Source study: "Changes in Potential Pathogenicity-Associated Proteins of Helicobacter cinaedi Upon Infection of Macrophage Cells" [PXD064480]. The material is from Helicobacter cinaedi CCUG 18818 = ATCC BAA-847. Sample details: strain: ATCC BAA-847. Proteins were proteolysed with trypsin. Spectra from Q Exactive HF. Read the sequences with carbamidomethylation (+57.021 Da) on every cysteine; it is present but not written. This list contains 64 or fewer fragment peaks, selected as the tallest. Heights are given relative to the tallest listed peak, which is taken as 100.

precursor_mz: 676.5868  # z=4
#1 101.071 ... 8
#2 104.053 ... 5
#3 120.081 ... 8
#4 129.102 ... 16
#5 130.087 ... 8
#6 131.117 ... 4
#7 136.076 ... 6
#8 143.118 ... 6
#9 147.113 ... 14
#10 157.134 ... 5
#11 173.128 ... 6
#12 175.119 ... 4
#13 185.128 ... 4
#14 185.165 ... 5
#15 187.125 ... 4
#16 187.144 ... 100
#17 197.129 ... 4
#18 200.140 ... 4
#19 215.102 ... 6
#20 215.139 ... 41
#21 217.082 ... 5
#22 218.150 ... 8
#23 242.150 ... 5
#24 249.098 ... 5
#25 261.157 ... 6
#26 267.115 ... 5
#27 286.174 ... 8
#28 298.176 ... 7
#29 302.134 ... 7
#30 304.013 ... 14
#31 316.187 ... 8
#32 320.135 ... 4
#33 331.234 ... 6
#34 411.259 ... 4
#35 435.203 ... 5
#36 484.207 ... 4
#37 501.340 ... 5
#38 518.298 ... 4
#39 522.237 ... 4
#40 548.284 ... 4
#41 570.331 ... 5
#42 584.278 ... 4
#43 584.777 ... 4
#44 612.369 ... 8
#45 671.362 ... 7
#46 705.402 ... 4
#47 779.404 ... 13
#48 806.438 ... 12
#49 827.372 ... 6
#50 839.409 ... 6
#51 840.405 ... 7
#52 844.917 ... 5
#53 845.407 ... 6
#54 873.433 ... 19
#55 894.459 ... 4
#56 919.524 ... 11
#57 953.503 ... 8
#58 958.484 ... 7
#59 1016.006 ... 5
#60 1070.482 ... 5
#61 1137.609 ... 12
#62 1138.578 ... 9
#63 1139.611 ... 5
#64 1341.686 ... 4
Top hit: TLTIEDN(+0.98)GIGMSESDMKEHLGIIAK
Conf.: fairly confident
Alternative assignments: none close
Chemical formula: C114H191N29O42S2
Monoisotopic mass: 2702.3143 Da
Precursor mass error: +1.4 ppm
Share of listed intensity explained: 57%
Cleavages seen: 12 of 24
Organism: Helicobacter cinaedi
Observed mass: 2702.318 Da
Residues the ladder does not order: T1-L2, I4-D6, N7-I9, S12-E13, S14-D15, M16-L20, G21-I22
Ions assigned:
immonium M 104.053
y1-H2O 129.102
y1-NH3 130.087
y1 147.113
int IA-CO 157.134
int IA 185.128
a2 187.144
b2-H2O 197.129
y2-H2O 200.140
b2 215.139
int SE 217.082
y2 218.150
b3-H2O 298.176
b3 316.187
y3 331.234
b4-H2O 411.259
y5 501.340
y10^2 570.331
y12^2 671.362
y14^2 779.404
b8-H2O 827.372
y15^2 844.917
y16^2 873.433
b9 958.484
y19^2 1016.006